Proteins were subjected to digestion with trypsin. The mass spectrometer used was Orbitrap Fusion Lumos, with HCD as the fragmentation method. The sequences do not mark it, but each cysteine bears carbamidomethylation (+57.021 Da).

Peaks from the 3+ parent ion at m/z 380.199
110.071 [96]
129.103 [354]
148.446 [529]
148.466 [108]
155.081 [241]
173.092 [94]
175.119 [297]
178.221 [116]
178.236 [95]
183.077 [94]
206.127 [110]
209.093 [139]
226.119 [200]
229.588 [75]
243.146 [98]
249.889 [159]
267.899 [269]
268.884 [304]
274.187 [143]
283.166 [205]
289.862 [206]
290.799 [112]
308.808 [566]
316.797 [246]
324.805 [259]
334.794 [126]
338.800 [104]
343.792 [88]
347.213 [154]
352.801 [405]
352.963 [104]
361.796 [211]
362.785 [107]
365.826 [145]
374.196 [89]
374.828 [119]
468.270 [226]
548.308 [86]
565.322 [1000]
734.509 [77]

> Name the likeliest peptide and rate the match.
EAMNKPGHVR
Est. probability: 99%
Next best: none

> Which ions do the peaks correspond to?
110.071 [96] [imm H]
129.103 [354] [unknown]
148.446 [529] [unknown]
148.466 [108] [unknown]
155.081 [241] [unknown]
173.092 [94] [a2]
175.119 [297] [y1]
178.221 [116] [unknown]
178.236 [95] [unknown]
183.077 [94] [b2-H2O]
206.127 [110] [y3^2+]
209.093 [139] [unknown]
226.119 [200] [unknown]
229.588 [75] [unknown]
243.146 [98] [unknown]
249.889 [159] [unknown]
267.899 [269] [unknown]
268.884 [304] [unknown]
274.187 [143] [y2]
283.166 [205] [y5^2+]
289.862 [206] [unknown]
290.799 [112] [unknown]
308.808 [566] [unknown]
316.797 [246] [unknown]
324.805 [259] [unknown]
334.794 [126] [unknown]
338.800 [104] [unknown]
343.792 [88] [unknown]
347.213 [154] [y6^2+]
352.801 [405] [unknown]
352.963 [104] [unknown]
361.796 [211] [unknown]
362.785 [107] [unknown]
365.826 [145] [unknown]
374.196 [89] [precursor-H2O^3+]
374.828 [119] [unknown]
468.270 [226] [y4]
548.308 [86] [unknown]
565.322 [1000] [y5]
734.509 [77] [unknown]